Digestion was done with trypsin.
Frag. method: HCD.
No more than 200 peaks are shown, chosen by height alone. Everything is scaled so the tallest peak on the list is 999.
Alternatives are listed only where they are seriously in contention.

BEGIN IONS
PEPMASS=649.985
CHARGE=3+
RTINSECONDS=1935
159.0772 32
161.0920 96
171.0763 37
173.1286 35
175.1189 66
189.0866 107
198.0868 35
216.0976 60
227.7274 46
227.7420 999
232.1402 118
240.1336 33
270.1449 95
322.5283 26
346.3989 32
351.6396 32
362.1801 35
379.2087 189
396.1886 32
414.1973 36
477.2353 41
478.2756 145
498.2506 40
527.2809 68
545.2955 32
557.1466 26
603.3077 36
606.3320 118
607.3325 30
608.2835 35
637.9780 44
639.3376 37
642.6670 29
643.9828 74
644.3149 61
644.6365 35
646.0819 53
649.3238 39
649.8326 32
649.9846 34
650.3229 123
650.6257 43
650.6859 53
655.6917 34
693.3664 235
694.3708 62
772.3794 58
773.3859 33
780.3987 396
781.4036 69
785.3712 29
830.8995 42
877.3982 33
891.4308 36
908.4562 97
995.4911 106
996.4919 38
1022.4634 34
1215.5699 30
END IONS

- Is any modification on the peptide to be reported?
  Modifications to report: none.

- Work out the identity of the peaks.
  175.1189 -> y1, 232.1402 -> y2, 379.2087 -> y3, 478.2756 -> y4, 606.3320 -> y5, 693.3664 -> y6, 780.3987 -> y7, 908.4562 -> y8, 995.4911 -> y9, 498.2506 -> y9 2+, 1215.5699 -> y11, 830.8995 -> y16 2+, 189.0866 -> b2, 545.2955 -> b6, 362.1801 -> y3-NH3, 891.4308 -> y8-NH3, 171.0763 -> b2-H2O, 270.1449 -> b3-H2O, 414.1973 -> b5-H2O, 527.2809 -> b6-H2O, 772.3794 -> b9-H2O, 161.0920 -> a2, 643.9828 -> precursor-H2O 3+, 649.9846 -> precursor 3+, 198.0868 -> SQ-H2O internal, 216.0976 -> SQ internal, 607.3325 -> y5 isotope, 644.3149 -> precursor-H2O 3+ isotope, 694.3708 -> y6 isotope, 773.3859 -> b9-H2O isotope, 781.4036 -> y7 isotope, 996.4919 -> y9 isotope

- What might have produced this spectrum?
  TSVGSITSGYSQSSQVFGR
Estimated confidence: 0.99

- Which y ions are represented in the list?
  y1, y2, y3, y4, y5, y6, y7, y8, y9, y11 and y16.

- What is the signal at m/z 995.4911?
  m/z 995.4911 is assigned as y9, that is, the last 9 residues (SQSSQVFGR), charge 1+.

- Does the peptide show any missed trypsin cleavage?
  There are none.

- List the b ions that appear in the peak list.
  b2 and b6.